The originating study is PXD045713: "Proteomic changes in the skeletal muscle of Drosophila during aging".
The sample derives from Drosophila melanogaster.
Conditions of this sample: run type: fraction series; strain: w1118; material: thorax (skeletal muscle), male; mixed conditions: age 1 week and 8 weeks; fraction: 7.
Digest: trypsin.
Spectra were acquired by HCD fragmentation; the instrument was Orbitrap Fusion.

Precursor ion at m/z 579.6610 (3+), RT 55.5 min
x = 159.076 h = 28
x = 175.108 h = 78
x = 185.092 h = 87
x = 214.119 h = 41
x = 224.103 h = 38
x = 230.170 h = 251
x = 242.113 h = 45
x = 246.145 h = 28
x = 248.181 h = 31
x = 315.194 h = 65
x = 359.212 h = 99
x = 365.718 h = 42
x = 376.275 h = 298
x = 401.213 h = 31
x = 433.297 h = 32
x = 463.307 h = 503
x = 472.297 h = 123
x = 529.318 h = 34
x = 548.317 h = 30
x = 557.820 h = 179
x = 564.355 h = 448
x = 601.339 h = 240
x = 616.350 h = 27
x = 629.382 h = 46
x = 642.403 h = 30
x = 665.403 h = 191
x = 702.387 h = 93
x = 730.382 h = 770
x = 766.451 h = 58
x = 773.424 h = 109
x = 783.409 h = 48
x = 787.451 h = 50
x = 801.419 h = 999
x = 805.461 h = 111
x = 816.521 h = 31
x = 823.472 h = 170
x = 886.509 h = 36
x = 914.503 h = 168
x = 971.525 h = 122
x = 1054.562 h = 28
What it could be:
1) (tmt)-EIEEAIGTTTSK(tmt) - 99%
Mods: a TMT 6/10/11-plex tag on the N-terminus and a TMT 6/10/11-plex tag on K12 | Chemical formula: C69[13C]8H131N15[15N]2O27 | Calculated monoisotopic mass: 1735.9609 Da | Mass error: +0.1 ppm | Bond coverage: 11 of 11 | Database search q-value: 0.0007 | Source protein: GH05102p (CT10168, Q9VR44) | Position in protein: 246-257 | Species: Drosophila melanogaster | Measured neutral mass: 1735.961 Da | Order not shown by the fragments: none
Assignments: 376.275 = y1 +K(tmt); 463.307 = y2 +S; 564.355 = y3 +T; 665.403 = y4 +T; 766.451 = y5 +T; 823.472 = y6 +G; 359.212 = b1 +(tmt)-E; 472.297 = b2 +I; 601.339 = b3 +E; 730.382 = b4 +E; 801.419 = b5 +A; 914.503 = b6 +I; 971.525 = b7 +G; 805.461 = y6-H2O; 783.409 = b5-H2O; 1054.562 = b8-H2O; 702.387 = a4; 773.424 = a5; 886.509 = a6; 159.076 = int(GT); 230.170 = whole tag